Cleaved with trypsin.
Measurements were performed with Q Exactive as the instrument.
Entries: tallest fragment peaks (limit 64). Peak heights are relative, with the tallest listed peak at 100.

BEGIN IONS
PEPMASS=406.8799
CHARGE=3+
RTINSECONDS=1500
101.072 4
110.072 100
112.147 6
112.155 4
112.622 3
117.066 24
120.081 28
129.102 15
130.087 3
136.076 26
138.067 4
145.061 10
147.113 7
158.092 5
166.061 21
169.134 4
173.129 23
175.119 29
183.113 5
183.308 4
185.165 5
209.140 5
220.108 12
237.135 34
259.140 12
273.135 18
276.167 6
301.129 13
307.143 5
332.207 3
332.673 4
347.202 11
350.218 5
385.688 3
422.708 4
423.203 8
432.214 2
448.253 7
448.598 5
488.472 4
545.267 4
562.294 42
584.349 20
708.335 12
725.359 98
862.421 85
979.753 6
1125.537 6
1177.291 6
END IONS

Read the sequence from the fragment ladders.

Neutral precursor mass: 1217.618 Da, from m/z 406.8799 at charge 3+.

y ladder, starting at 19.018 for water plus a proton, read from the C-terminus:
y1 175.119: +156.101 = R
y2 276.167: +101.048 = T
y3 347.202: +71.035 = A
y4 448.253: +101.051 = T
y5 562.294: +114.041 = N
y6 725.359: +163.065 = Y
y7 862.421: +137.062 = H
End of the y ladder to MH+: 356.20 = an unassigned stretch

Partial sequence: <gap 356.20>HYNTATR.

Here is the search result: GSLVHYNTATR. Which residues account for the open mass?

Gap 356.20 -> GSLV (356.206)
Whole peptide: calculated 1217.615 Da, measured 1217.618.

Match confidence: high
Peak assignments:
110.072: H immonium
117.066: a2+
136.076: Y immonium
145.061: b2+
158.092: y1-NH3+
175.119: y1+
209.140: int VH-CO
237.135: int VH
259.140: y2-NH3+
273.135: y5-NH3++
276.167: y2+
301.129: int HY
347.202: y3+
350.218: int LVH
422.708: y7-H2O++
423.203: y7-NH3++
448.253: y4+
545.267: y5-NH3+
562.294: y5+
708.335: y6-NH3+
725.359: y6+
862.421: y7+